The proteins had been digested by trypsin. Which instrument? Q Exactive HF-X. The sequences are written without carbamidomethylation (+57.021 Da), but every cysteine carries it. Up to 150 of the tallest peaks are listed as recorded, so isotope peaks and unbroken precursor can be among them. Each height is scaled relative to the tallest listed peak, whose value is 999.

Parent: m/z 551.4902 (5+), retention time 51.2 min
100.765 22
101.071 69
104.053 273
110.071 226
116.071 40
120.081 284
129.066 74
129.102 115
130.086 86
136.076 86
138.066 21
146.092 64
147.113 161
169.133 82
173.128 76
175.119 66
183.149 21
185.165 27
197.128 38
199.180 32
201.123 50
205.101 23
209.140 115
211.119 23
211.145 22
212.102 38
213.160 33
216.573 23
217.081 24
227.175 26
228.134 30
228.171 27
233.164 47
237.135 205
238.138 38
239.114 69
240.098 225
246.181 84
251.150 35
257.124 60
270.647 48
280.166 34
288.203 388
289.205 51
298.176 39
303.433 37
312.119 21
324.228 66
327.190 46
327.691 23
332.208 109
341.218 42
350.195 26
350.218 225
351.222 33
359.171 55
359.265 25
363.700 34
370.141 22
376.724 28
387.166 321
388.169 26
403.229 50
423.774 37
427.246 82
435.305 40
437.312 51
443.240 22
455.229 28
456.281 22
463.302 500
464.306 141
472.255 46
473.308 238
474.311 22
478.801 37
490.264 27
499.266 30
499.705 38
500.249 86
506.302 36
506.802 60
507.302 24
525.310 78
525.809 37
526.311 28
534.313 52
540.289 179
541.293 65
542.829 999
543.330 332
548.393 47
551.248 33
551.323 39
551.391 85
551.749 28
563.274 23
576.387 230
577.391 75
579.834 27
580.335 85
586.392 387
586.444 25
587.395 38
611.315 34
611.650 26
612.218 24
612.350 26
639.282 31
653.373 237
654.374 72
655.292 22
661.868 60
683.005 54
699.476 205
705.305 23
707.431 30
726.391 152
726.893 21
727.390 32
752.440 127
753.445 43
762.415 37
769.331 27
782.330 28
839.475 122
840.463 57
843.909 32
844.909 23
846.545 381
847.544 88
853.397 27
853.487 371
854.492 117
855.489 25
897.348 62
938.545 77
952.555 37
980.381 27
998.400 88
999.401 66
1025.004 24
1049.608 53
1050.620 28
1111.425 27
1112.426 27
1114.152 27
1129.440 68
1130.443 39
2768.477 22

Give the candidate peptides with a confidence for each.
1) HVIIIMTDGLHNMGGDPVTVIHDIR | 99%

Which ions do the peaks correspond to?
104.053 (immonium M), 110.071 (immonium H), 175.119 (y1), 209.140 (a2), 237.135 (b2), 238.138 (b2 M+1), 270.647 (y4^2), 280.166 (internal PVT-18), 288.203 (y2), 289.205 (y2 M+1), 298.176 (internal PVT), 327.190 (y5^2), 327.691 (y5^2 M+1), 332.208 (b3-18), 350.218 (b3), 351.222 (b3 M+1), 376.724 (y6^2), 403.229 (y3), 427.246 (y7^2), 435.305 (a4), 463.302 (b4), 464.306 (b4 M+1), 525.310 (y9^2), 525.809 (y9^2 M+1), 526.311 (y9^2 M+2), 540.289 (y4), 541.293 (y4 M+1), 548.393 (a5), 576.387 (b5), 577.391 (b5 M+1), 653.373 (y5), 654.374 (y5 M+1), 683.005 (y19^3), 707.431 (b6), 752.440 (y6), 753.445 (y6 M+1), 843.909 (b16-18^2), 853.487 (y7), 854.492 (y7 M+1), 855.489 (y7 M+2), 952.555 (y8), 1049.608 (y9), 1050.620 (y9 M+1)
Looks chimeric with: QQFLINLVK, charge 2, m/z 551.83; its peaks: 147.113 (y1), 246.181 (y2), 257.124 (b2), 359.265 (y3), 473.308 (y4), 586.392 (y5), 699.476 (y6), 846.545 (y7)